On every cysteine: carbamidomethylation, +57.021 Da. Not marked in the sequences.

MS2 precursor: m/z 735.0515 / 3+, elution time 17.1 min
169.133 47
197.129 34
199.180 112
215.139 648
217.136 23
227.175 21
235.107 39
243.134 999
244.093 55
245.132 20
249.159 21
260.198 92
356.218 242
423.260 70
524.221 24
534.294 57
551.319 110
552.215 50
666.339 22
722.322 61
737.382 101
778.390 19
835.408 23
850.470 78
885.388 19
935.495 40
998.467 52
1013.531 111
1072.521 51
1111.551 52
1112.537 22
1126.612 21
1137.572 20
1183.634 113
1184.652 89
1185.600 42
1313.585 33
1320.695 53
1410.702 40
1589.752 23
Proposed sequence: IELIGNENHGLYLADQYIK
Estimated confidence: very strong
Other possibilities: nothing close
Molecular formula: C100H155N25O31 | Precursor mass error: +0.3 ppm | Matched intensity: 80% | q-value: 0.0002 | Order taken from the database: I1-E2, I4-N8, I18-K19
Interpreted peaks: 260.198 -> y2 | 423.260 -> y3 | 551.319 -> y4 | 666.339 -> y5 | 737.382 -> y6 | 850.470 -> y7 | 1013.531 -> y8 | 1126.612 -> y9 | 1183.634 -> y10 | 1320.695 -> y11 | 243.134 -> b2 | 356.218 -> b3 | 534.294 -> y4-NH3 | 215.139 -> a2 | 199.180 -> int. LI-CO | 227.175 -> int. LI | 244.093 -> int. NE | 1184.652 -> y10 isotope

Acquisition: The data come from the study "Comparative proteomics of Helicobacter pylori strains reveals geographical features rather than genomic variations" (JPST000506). Sample conditions: organism: Helicobacter pylori. Cleaved with trypsin.